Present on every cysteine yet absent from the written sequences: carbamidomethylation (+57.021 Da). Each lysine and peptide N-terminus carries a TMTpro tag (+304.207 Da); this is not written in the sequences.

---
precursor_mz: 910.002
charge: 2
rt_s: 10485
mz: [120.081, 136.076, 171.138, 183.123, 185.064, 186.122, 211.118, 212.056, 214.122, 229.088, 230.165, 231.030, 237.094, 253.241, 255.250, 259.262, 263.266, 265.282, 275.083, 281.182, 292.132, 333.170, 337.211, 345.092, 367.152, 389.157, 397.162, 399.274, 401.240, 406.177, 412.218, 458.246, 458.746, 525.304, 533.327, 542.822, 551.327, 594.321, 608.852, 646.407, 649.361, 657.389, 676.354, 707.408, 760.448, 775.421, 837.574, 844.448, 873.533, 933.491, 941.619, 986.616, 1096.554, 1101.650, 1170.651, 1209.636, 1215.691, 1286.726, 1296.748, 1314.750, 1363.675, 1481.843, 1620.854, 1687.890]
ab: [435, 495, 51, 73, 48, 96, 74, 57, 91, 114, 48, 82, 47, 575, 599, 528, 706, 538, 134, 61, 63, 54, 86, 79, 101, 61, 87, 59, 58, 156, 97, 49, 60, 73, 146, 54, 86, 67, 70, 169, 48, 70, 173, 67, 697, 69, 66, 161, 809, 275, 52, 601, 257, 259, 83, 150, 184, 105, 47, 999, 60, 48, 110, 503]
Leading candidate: LDINLLDNVVNCL (prob. 0.99)
Formula: C73[13C]7H136N18[15N]2O25S
Monoisotopic mass: 1817.9882 Da
Cleavages seen: 11 of 12
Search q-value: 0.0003
Observed mass: 1817.989 Da
Peptide ends: one end was not made by the enzyme
Order not shown by the fragments: L1-D2
Fragment matches:
292.13 → y2
406.18 → y3
533.33 → b2
646.41 → b3
760.45 → b4
873.53 → b5
986.62 → b6
1101.65 → b7
1215.69 → b8
1296.75 → b9-H2O
1314.75 → b9
1687.89 → b12

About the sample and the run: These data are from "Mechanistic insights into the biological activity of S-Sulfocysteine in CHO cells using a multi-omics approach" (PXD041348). Organism(s): Cricetulus griseus. Experimental condition: run type: fraction series; strain: CHO-K1 GS; material: cells; extract: tryptic peptides, high pH reversed-phase fraction; fraction: fraction 3. The protein sample was treated with trypsin for digestion. The mass spectrometer was timsTOF Pro.